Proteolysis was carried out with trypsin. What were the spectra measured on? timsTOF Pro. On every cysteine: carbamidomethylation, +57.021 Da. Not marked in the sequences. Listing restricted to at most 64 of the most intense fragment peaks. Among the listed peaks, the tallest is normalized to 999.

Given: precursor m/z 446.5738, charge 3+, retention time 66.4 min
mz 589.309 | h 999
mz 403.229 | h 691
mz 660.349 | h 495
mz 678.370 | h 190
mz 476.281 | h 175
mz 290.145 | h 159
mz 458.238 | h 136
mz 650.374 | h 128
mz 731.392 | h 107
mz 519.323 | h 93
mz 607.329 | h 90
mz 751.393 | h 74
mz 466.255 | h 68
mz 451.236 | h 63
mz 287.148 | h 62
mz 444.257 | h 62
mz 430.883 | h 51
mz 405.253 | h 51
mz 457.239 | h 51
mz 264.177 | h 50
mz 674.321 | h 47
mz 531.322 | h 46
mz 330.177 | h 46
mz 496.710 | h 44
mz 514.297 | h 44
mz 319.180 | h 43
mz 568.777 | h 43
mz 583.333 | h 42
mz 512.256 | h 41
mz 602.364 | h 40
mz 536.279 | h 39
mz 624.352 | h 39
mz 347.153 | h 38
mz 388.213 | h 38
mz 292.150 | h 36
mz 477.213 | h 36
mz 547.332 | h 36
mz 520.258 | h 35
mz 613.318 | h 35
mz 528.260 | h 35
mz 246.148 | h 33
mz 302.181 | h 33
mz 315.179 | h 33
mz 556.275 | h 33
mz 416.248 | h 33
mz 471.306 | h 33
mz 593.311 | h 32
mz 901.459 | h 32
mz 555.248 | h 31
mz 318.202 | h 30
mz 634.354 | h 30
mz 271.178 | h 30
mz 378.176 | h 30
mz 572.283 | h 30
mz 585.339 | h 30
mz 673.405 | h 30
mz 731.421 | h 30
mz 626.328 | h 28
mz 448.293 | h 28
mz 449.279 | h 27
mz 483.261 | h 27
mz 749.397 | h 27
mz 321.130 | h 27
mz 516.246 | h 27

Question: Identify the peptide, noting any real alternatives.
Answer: KYLAMAAWLDR
ID confidence: high

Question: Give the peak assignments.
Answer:
mz,ion
290.145,y2
403.229,y3
589.309,y4
660.349,y5
731.392,y6
405.253,b3
476.281,b4
607.329,b5
678.370,b6
749.397,b7
572.283,y4-NH3
458.238,y8-H2O(2+)
448.293,a4
650.374,a6

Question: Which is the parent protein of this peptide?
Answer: Ferritin (SAMN05444388_109126, A0A1M5S586), residues 32 to 42.

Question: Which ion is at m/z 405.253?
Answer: The ion b3 gives the peak at m/z 405.253; it corresponds to the first 3 residues (KYL), charge 1+.

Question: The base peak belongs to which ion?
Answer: It is y4 at m/z 589.309: the last 4 residues (WLDR), charge 1+.

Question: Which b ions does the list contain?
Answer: b3, b4, b5, b6 and b7.